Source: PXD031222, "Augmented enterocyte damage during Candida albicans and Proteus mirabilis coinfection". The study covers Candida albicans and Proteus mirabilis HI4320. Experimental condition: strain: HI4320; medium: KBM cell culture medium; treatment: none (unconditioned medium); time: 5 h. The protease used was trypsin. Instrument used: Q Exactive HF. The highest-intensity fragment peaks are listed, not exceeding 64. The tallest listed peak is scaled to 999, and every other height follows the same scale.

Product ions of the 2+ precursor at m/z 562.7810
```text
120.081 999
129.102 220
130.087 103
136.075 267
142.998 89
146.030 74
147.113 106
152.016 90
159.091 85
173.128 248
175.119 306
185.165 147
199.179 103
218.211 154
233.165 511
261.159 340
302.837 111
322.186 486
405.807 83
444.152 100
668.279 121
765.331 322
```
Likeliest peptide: LFVPC(cam)ADFR
Posterior probability: 99%
Not ruled out: none
Modified residues: carbamidomethylation on C5 | Chemical formula: C52H77N13O13S | Calculated mass: 1123.5485 Da | Mass error: -0.9 ppm | Explained intensity: 63% | Cleavages seen: 5 of 8 | Protein: Inositol-1-monophosphatase (suhB, B4EZV1) | Location: 175-183
Ions assigned: 120.081 imm(F) | 175.119 y1 | 233.165 a2 | 261.159 b2 | 322.186 y2 | 444.152 internal PC(cam)AD | 668.279 y5 | 765.331 y6